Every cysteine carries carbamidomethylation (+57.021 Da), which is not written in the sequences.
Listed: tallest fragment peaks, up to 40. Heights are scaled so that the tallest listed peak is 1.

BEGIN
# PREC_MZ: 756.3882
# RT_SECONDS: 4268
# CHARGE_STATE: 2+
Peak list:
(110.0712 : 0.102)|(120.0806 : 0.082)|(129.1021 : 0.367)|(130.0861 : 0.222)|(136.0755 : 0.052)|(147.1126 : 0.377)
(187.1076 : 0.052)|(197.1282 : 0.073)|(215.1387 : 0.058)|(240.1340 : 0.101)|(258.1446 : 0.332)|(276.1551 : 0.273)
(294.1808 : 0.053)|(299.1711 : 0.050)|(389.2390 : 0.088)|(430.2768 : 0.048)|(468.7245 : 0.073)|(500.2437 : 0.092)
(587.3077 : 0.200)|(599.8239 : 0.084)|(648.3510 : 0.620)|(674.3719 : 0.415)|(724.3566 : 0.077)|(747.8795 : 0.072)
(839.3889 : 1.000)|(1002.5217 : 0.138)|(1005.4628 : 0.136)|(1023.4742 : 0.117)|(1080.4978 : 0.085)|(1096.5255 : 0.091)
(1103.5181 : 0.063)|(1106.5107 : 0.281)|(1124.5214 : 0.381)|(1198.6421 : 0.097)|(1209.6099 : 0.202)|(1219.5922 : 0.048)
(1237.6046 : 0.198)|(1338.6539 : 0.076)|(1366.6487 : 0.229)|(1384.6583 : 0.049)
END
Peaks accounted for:
- 430.28: y4
- 1002.52: y9
- 1198.64: y11
- 599.82: y11++
- 648.35: y12++
- 747.88: precursor-NH3++
Peptide matches:
#1 SEPPVSEQLDVVGR	0.90
Share of listed intensity explained: 15%
Bonds covered: 4 of 13
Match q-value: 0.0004
Protein match: Phosphofurin acidic cluster sorting protein 1 (PACS1, A0AAA9TF84)
Position in protein: 695-708
Organism: Bos taurus
Order not shown by the fragments: S1-E2, P4-V5, S6-D10, V11-R14

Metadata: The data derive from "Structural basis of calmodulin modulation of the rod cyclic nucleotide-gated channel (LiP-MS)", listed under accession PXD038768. The sample is from Bos taurus. Conditions of this sample: material: rod outer segment membranes. For digestion, trypsin was used. Tandem mass spectra were obtained on Orbitrap Exploris 480 by means of HCD fragmentation.